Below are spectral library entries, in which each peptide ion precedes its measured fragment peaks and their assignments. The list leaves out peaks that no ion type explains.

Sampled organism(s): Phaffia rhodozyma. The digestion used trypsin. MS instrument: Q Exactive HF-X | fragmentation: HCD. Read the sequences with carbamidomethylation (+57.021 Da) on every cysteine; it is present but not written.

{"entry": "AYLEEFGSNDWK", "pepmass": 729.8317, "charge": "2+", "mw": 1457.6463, "mz": [235.108, 207.113, 136.076, 448.219, 159.092, 147.113, 129.102, 1111.467, 853.383, 982.425, 333.192, 706.314, 130.086, 1224.556, 348.192, 120.081, 1093.454, 649.294], "abundance": [100, 97, 83, 68, 63, 62, 57, 42, 41, 40, 39, 35, 29, 25, 18, 18, 15, 13], "assignment": ["b2", "a2", "immonium Y", "y3", "immonium W", "y1", "y1-H2O", "y9", "y7", "y8", "y2", "y6", "y1-NH3", "y10", "b3", "immonium F", "y9-H2O", "y5"]}
Certainty: firm, 99%

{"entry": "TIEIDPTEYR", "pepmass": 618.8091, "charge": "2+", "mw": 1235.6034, "mz": [187.144, 665.325, 1022.478, 215.139, 175.119, 780.352, 893.438, 344.181, 338.181, 136.076, 197.128, 1004.463, 648.299, 326.171], "abundance": [100, 83, 40, 39, 29, 18, 17, 16, 11, 6, 5, 5, 3, 3], "assignment": ["a2", "y5", "y8", "b2", "y1", "y6", "y7", "b3", "y2", "immonium Y", "b2-H2O", "y8-H2O", "y5-NH3", "b3-H2O"]}
Certainty: firm, 99%

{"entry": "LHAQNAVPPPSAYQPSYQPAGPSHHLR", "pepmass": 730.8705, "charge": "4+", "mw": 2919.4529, "mz": [734.394, 971.517, 136.076, 635.325, 486.262, 1094.541, 564.289, 723.864, 1045.512, 175.119, 1094.038, 476.214, 997.490, 803.424, 318.166, 1446.724, 996.982, 706.397, 746.400, 717.361, 251.150, 110.071, 322.187, 292.129, 541.779, 186.087, 185.092, 309.653, 226.118, 613.296, 547.253, 167.081, 644.303, 874.464, 607.329, 243.109, 195.112, 948.457, 904.936, 1099.570, 697.346, 402.217], "abundance": [100, 78, 73, 62, 53, 46, 36, 34, 32, 30, 30, 29, 28, 21, 20, 19, 19, 16, 16, 16, 16, 15, 15, 14, 14, 14, 13, 12, 11, 11, 10, 10, 9, 9, 9, 9, 9, 8, 8, 8, 8, 8], "assignment": ["b7", "y9", "immonium Y", "b6", "y9 2+", "y20 2+ isotope", "b5", "y13 2+", "y19 2+", "y1", "y20 2+", "internal YQPS", "y18 2+ isotope", "y7", "b6 2+", "y13", "y18 2+", "a7", "y6", "b7-NH3", "b2", "immonium H", "b3", "internal YQ", "y10-NH3 2+", "internal NA", "internal PS", "b6-NH3 2+", "internal QP", "internal PPPSAY", "internal PSAYQ", "internal PS-H2O", "internal PPSAYQ", "y8", "a6", "internal QN", "internal PP", "y17 2+", "y16 2+", "y10", "y19 3+", "y7 2+"]}
Certainty: firm, 99%

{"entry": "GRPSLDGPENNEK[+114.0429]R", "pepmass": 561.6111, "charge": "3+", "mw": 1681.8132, "mz": [683.347, 626.326, 774.384, 175.119, 417.256, 660.343, 214.130, 903.424, 757.356, 197.103, 886.405, 546.302, 665.336, 511.299, 390.703, 909.438, 500.743, 413.203, 885.415, 342.179, 881.442, 520.741, 643.315, 483.304, 333.171, 398.214, 284.124, 381.697], "abundance": [100, 58, 50, 34, 31, 29, 21, 21, 20, 18, 17, 17, 17, 17, 16, 15, 15, 14, 13, 9, 8, 8, 8, 7, 7, 7, 6, 6], "assignment": ["b7", "b6", "y5", "y1", "y2", "y4", "b2", "y6", "y5-NH3", "b2-NH3", "y6-NH3", "y3", "b7-H2O", "b5", "b8 2+", "b9", "y7 2+", "internal PSLD", "y6-H2O", "b7 2+", "a9", "y8-NH3 2+", "y10 2+", "a5", "b7-H2O 2+", "b4", "internal GPE", "b8-H2O 2+"]}
Certainty: firm, 99%